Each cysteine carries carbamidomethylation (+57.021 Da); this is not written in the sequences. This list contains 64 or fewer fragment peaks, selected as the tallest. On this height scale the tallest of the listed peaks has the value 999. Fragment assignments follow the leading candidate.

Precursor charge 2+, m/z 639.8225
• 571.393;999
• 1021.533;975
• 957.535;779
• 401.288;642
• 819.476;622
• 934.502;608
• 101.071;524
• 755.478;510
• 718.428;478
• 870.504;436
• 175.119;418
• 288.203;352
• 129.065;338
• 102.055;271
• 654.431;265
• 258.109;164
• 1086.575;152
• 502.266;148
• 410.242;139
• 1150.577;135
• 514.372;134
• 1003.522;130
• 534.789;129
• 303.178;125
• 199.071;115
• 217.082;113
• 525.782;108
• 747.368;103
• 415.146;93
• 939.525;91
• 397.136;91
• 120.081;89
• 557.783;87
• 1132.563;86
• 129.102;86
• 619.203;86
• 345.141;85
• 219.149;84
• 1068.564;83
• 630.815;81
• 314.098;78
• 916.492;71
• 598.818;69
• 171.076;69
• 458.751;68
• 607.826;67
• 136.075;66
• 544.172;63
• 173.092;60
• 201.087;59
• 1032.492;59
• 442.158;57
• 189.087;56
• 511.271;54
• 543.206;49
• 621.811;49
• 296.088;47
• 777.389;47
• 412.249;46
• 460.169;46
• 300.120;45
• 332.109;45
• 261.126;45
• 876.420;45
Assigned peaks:
y1 +R 175.119
y2 +L 288.203
y3 +L 401.288
y4 +L 514.372
y5 +G 571.393
y6 +M[Oxidation] 718.428
y7 +T 819.476
y7²⁺ 410.242
y8 +D 934.502
y9 +S 1021.533
y9²⁺ 511.271
y10 +E 1150.577
b2 +GA 129.065
b3 +E 258.109
b4 +S 345.141
b5 +D 460.169
y6-CH4SO 654.431
y7-CH4SO 755.478
y8-CH4SO 870.504
y8-H2O 916.492
y8-H2O²⁺ 458.751
y9-CH4SO 957.535
y9-H2O 1003.522
y9-H2O²⁺ 502.266
y10-CH4SO 1086.575
y10-H2O 1132.563
b5-H2O 442.158
b6-H2O 543.206
a2 101.071
prec-CH4SO²⁺ 607.826
prec-H2O²⁺ 630.815
AE-CO internal 173.092
ES-CO internal 189.087
ES-H2O internal 199.071
AE internal 201.087
ES internal 217.082
ESD-H2O internal 314.098
ESD internal 332.109
Imm-E 102.055
Top hit: GAESDTM[Oxidation]GLLLR
Conf.: 99%
PTMs: oxidation on M7
Formula: C52H91N15O20S
Monoisotopic mass: 1277.6286 Da
Explained intensity: 85%
Backbone bonds with an ion: 10 of 11
Protein match: ATP-dependent Clp protease proteolytic subunit (KIW84_024125, A0A9D4YKP0)
Location: 84-95
Residues whose order the peaks leave open: G1-A2

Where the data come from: Species: Lathyrus oleraceus. Recorded for this sample: material: chloroplast membrane fraction; extract: sucrose gradient membrane fraction, in-gel tryptic digest. Enzyme used for proteolysis: trypsin. The spectra were recorded on Orbitrap Eclipse.